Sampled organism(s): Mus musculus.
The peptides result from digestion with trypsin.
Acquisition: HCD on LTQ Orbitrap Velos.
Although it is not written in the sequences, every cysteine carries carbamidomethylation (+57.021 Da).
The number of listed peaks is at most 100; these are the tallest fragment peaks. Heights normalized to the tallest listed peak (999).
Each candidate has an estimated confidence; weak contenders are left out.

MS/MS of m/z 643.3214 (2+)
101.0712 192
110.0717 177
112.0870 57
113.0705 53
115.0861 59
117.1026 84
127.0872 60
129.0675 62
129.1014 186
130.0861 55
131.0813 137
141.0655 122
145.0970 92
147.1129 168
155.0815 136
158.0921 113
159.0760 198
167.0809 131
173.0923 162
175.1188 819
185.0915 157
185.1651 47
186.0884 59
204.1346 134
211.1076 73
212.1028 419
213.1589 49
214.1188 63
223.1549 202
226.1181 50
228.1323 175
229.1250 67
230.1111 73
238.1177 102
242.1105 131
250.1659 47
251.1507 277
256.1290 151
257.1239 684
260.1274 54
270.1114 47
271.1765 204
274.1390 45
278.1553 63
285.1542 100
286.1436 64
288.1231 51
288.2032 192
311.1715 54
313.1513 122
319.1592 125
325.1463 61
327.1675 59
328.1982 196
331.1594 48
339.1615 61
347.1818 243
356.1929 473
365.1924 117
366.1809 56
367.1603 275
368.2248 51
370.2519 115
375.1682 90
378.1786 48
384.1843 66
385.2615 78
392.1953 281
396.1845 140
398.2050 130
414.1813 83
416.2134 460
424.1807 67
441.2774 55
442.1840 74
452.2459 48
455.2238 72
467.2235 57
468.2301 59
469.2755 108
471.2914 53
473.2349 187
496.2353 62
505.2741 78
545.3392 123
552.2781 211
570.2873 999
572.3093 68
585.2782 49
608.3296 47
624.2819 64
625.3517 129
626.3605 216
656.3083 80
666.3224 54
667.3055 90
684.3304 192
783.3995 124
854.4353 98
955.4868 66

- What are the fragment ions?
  {"147.1129": "y1", "204.1346": "y2", "319.1592": "y3", "416.2134": "y4", "473.2349": "y5", "570.2873": "y6", "684.3304": "y7", "783.3995": "y8", "854.4353": "y9", "955.4868": "y10", "159.0760": "b2", "230.1111": "b3", "331.1594": "b4", "129.1014": "y1-H2O", "130.0861": "y1-NH3", "398.2050": "y4-H2O", "455.2238": "y5-H2O", "552.2781": "y6-H2O", "666.3224": "y7-H2O", "667.3055": "y7-NH3", "141.0655": "b2-H2O", "212.1028": "b3-H2O", "313.1513": "b4-H2O", "131.0813": "a2", "256.1290": "internal-ATT-H2O", "274.1390": "internal-ATT", "285.1542": "internal-AVN", "311.1715": "internal-VNP", "367.1603": "internal-PGPD", "424.1807": "internal-PGPDG"}

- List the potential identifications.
  ASATTAVNPGPDGK (confidence 99%)

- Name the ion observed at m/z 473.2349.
  The peak at m/z 473.2349 is y5: the last 5 residues (GPDGK), charge 1+.

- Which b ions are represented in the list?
  b2, b3 and b4.

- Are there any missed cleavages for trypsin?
  None present.

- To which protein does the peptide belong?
  Beta-crystallin B1 (Crybb1, Q9WVJ5), residues 7 to 20; the same sequence is also encoded elsewhere (other genes: 1).